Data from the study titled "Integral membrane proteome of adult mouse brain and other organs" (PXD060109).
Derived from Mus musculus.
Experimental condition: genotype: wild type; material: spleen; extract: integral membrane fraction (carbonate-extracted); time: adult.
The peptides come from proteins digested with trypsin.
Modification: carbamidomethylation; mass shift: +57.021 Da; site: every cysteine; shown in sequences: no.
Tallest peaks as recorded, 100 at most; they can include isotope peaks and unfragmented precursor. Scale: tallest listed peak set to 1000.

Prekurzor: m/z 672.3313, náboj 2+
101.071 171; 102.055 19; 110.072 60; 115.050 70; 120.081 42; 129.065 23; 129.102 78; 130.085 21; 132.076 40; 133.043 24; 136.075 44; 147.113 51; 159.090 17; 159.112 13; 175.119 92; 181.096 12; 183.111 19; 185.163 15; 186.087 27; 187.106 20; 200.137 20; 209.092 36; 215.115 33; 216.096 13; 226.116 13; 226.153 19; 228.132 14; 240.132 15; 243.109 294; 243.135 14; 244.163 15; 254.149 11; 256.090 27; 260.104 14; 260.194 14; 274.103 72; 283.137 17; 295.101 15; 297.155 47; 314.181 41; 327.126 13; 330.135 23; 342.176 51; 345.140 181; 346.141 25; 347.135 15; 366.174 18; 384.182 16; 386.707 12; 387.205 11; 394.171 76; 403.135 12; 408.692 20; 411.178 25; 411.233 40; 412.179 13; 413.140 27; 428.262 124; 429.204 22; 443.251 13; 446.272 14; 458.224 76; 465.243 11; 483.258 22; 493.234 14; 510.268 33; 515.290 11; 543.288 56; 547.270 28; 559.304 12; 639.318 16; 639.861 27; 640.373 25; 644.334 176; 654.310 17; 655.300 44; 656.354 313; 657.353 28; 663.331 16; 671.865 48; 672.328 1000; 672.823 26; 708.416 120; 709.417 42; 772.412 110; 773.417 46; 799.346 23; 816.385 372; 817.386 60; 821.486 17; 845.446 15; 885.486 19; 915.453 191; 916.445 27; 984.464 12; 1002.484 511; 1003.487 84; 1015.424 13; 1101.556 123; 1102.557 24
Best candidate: GGQVSVCPMPGVR 99%
Formula: C55H94N18O17S2; Theoretical neutral mass: 1342.6486 Da; Explained intensity: 64%; Protein match: Integrin alpha-D (Itgad, Q3V0T4); Residues: 497-509; Species: Mus musculus; Precursor neutral mass: 1342.648 Da; Order not shown by the fragments: P10-V12
Assigned peaks: 101.071 [Q immonium], 115.050 [b(2)], 133.043 [C(cam) immonium], 159.112 [int. VS-CO], 175.119 [y(1)], 186.087 [int. GQ], 187.106 [int. VS], 200.137 [int. QV-CO], 215.115 [a(3)], 228.132 [int. QV], 243.109 [b(3)], 254.149 [int. PGV], 260.104 [int. VC], 314.181 [y(3)-NH3], 342.176 [b(4)], 408.692 [y(7)²⁺], 411.233 [y(4)-NH3], 428.262 [y(4)], 429.204 [b(5)], 458.224 [y(8)²⁺], 493.234 [y(9)-NH3²⁺], 510.268 [b(6)-H2O], 559.304 [y(5)], 656.354 [y(6)], 657.353 [y(6)+i], 663.331 [prec-H2O²⁺], 672.328 [prec²⁺], 816.385 [y(7)], 817.386 [y(7)+i], 915.453 [y(8)], 984.464 [y(9)-H2O], 1002.484 [y(9)], 1003.487 [y(9)+i], 1101.556 [y(10)], 1102.557 [y(10)+i]